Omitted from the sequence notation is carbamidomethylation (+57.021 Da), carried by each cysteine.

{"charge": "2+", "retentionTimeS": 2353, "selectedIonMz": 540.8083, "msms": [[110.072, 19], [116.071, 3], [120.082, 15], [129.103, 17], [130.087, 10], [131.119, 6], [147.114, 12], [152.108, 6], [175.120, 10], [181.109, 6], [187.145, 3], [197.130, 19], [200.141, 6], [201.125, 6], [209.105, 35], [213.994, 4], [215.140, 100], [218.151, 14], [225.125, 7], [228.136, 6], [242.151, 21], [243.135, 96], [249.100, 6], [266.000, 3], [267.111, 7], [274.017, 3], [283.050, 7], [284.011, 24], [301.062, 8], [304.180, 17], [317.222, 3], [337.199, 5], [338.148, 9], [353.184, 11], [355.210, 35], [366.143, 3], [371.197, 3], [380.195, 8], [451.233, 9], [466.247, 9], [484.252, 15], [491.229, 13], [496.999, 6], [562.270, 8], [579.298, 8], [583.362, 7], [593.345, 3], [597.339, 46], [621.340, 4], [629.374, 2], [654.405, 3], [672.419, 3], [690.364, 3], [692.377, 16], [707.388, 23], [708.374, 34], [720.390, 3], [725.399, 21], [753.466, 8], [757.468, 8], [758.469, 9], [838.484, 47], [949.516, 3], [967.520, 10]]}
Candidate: LEIQLEHAK
Est. probability: 99%
Molecular formula: C48H81N13O15
Bonds covered: 8 of 8
Protein's organism: Homo sapiens
Precursor neutral mass: 1079.602 Da
Interpreted peaks: 147.114 y1, 218.151 y2, 355.210 y3, 484.252 y4, 597.339 y5, 725.399 y6, 838.484 y7, 967.520 y8, 243.135 b2, 129.103 y1-H2O, 130.087 y1-NH3, 200.141 y2-H2O, 201.125 y2-NH3, 337.199 y3-H2O, 466.247 y4-H2O, 707.388 y6-H2O, 708.374 y6-NH3, 949.516 y8-H2O, 225.125 b2-H2O, 215.140 a2, 181.109 internal HA-CO, 209.105 internal HA, 242.151 internal IQ, 249.100 internal EH-H2O, 267.111 internal EH, 338.148 internal EHA, 353.184 internal EIQ-H2O, 371.197 internal EIQ, 380.195 internal LEH, 451.233 internal LEHA, 110.072 imm H

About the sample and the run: In terms of species, the sample is from Homo sapiens. The fragmentation method was HCD.